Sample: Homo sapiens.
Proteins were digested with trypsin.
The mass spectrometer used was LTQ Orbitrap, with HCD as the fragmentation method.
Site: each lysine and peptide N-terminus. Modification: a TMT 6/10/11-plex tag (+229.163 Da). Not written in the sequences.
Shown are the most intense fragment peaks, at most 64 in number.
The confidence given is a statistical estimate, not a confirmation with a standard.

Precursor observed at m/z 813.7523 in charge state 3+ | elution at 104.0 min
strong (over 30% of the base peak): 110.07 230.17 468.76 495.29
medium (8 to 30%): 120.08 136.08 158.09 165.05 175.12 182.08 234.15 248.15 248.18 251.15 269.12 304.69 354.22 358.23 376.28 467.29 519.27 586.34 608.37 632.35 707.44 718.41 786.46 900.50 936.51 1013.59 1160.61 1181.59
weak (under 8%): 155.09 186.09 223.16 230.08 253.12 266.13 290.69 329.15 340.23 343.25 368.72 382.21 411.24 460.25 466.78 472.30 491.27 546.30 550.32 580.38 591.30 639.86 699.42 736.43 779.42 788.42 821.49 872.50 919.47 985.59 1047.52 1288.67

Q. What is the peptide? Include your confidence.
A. QHIVNDMNPGNLHLFINAY, probability 99%

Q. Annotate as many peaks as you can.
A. 110.07 = immonium H | 120.08 = immonium F | 136.08 = immonium Y | 158.09 = int. NA-CO | 182.08 = y(1) | 186.09 = int. NA | 223.16 = int. HI-CO | 230.08 = int. ND | 230.17 = tag ion | 248.15 = b(2)^2 | 251.15 = int. HI | 253.12 = y(2) | 269.12 = int. NPG | 304.69 = b(3)^2 | 329.15 = int. VND | 354.22 = b(4)^2 | 358.23 = b(1) | 382.21 = int. PGNL | 411.24 = b(5)^2 | 460.25 = b(6)-NH3^2 | 467.29 = a(2) | 468.76 = b(6)^2 | 495.29 = b(2) | 519.27 = int. PGNLH | 580.38 = a(3) | 591.30 = b(8)^2 | 608.37 = b(3) | 632.35 = int. PGNLHL | 707.44 = b(4) | 821.49 = b(5) | 936.51 = b(6) | 1181.59 = b(8)